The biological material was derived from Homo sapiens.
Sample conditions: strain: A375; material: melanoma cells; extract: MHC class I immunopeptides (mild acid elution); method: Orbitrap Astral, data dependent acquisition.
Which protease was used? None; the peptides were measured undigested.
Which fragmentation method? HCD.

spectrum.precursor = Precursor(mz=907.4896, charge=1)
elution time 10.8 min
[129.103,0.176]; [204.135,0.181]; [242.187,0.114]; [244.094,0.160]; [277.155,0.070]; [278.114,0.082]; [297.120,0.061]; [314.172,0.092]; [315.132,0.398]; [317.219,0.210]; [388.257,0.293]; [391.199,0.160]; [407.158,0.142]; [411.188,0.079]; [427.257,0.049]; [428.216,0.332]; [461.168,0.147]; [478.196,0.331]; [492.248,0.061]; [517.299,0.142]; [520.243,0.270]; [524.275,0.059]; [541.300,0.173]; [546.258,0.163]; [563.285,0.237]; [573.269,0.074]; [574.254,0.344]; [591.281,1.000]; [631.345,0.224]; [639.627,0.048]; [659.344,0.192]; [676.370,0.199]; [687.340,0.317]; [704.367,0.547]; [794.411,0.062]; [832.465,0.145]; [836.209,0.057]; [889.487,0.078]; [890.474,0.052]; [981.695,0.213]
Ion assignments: 204.135 (y2 +KG) | 317.219 (y3 +L) | 388.257 (y4 +A) | 517.299 (y5 +E) | 631.345 (y6 +N) | 794.411 (y7 +Y) | 277.155 (b2 +IY) | 391.199 (b3 +N) | 520.243 (b4 +E) | 591.281 (b5 +A) | 704.367 (b6 +L) | 832.465 (b7 +K) | 573.269 (b5-18) | 574.254 (b5-17) | 687.340 (b6-17) | 492.248 (a4) | 563.285 (a5) | 676.370 (a6) | 889.487 (p-18) | 890.474 (p-17) | 242.187 (LK internal) | 244.094 (NE internal) | 278.114 (YN internal) | 297.120 (NEA-18 internal) | 314.172 (EAL internal) | 315.132 (NEA internal) | 407.158 (YNE internal) | 428.216 (NEAL internal) | 478.196 (YNEA internal)
Suggested sequence: IYNEALKG
Certainty: 0.99
Runners-up: -
PTMs: none; Molecular formula: C41H66N10O13; Monoisotopic mass: 906.4811 Da; Precursor error: +1.4 ppm; Matched intensity: 82%; Bonds covered: 7 of 7; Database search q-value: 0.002; Organism: Homo sapiens; Residues whose order the peaks leave open: none